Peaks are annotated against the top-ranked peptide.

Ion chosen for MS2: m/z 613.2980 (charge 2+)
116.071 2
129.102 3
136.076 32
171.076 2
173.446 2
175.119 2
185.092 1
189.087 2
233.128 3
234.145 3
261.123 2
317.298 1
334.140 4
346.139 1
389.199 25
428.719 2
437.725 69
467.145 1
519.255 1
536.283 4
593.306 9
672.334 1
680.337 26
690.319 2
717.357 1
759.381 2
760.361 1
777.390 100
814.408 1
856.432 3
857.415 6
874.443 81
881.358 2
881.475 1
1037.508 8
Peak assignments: 136.076 = immonium Y; 171.076 = b2-H2O; 175.119 = y1; 185.092 = int(PS); 189.087 = b2; 233.128 = int(YP-CO); 261.123 = int(YP); 334.140 = b3-H2O; 389.199 = y7++; 428.719 = y8-H2O++; 437.725 = y8++; 519.255 = y9++; 536.283 = y4; 593.306 = y5; 680.337 = y6; 759.381 = y7-H2O; 760.361 = y7-NH3; 777.390 = y7; 856.432 = y8-H2O; 857.415 = y8-NH3; 874.443 = y8; 1037.508 = y9
Hits: {"STYPPSGPTYR": 0.99}
Modified residues: none | Elemental formula: C55H80N14O18 | Theoretical neutral mass: 1224.5775 Da | Intensity explained: 94% | Bond coverage: 7 of 10 | Taxon: Homo sapiens | Neutral mass: 1224.581 Da

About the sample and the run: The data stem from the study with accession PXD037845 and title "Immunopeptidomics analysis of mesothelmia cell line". The specimen is from Homo sapiens. Measurement was carried out with no protease digestion. The spectra were recorded on Orbitrap Fusion.